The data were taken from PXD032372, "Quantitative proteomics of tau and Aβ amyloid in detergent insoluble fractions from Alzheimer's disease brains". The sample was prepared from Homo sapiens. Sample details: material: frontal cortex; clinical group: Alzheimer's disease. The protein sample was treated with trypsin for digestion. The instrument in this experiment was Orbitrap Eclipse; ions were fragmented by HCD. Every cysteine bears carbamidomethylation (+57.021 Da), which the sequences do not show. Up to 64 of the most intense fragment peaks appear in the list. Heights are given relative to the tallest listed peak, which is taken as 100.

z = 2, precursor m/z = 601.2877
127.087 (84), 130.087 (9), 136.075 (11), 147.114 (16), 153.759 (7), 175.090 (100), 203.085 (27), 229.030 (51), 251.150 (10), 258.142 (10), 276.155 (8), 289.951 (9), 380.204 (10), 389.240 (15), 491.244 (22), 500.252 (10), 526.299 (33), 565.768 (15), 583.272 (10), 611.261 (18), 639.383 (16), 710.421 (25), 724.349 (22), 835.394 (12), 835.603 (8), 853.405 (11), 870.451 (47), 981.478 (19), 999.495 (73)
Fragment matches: 147.11 (y1); 276.16 (y2); 389.24 (y3); 526.30 (y4); 639.38 (y5); 710.42 (y6); 870.45 (y7); 999.50 (y8); 500.25 (y8++); 565.77 (y9++); 203.09 (b2); 130.09 (y1-NH3); 258.14 (y2-H2O); 981.48 (y8-H2O); 491.24 (y8-H2O++); 175.09 (a2); 251.15 (internal-LH)
Leading candidate: AMECALHLEK
ID confidence: 99%
Modified residues: only the fixed ones
Intensity explained: 64%
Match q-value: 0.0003
Protein match: Ferritin heavy chain (FTH1, P02794)
Location: 100-109
Species: Homo sapiens
Residues whose order the peaks leave open: none